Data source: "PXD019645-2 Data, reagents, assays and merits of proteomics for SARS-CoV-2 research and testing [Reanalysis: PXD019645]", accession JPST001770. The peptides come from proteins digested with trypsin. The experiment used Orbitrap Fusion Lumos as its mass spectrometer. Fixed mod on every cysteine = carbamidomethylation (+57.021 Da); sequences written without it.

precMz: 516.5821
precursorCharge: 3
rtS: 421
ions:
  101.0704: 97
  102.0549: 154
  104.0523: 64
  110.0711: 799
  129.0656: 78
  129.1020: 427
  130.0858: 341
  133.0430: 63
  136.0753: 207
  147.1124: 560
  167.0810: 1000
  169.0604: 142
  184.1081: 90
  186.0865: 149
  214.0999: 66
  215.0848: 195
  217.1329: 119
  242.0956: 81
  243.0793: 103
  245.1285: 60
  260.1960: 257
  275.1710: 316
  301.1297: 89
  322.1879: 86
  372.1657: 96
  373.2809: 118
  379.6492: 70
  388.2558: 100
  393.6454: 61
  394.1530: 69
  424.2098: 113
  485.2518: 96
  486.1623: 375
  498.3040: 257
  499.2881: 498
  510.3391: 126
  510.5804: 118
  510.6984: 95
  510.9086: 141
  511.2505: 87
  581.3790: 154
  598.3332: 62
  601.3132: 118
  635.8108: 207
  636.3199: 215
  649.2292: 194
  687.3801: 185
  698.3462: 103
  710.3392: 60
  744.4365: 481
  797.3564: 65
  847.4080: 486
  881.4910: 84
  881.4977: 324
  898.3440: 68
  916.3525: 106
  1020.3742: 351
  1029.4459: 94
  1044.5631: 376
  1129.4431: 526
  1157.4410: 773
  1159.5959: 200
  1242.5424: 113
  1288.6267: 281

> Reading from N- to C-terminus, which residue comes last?
K, lysine.

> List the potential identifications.
QMEDYHYAHLIK - 0.99

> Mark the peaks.
147.1124: y1, 260.1960: y2, 373.2809: y3, 510.3391: y4, 581.3790: y5, 744.4365: y6, 881.4977: y7, 1044.5631: y8, 1159.5959: y9, 1288.6267: y10, 710.3392: y11(2+), 129.1020: y1-H2O, 130.0858: y1-NH3, 635.8108: y10-H2O(2+), 242.0956: b2-H2O, 243.0793: b2-NH3, 486.1623: b4-H2O, 649.2292: b5-H2O, 393.6454: b6-H2O(2+), 1020.3742: b8-H2O, 510.6984: b8-H2O(2+), 1157.4410: b9-H2O, 101.0704: a1, 510.5804: p-H2O(3+), 510.9086: p-NH3(3+), 301.1297: int YH, 322.1879: int AHL, 372.1657: int HYA, 485.2518: int YAHL, 102.0549: imm(E), 104.0523: imm(M), 110.0711: imm(H), 136.0753: imm(Y)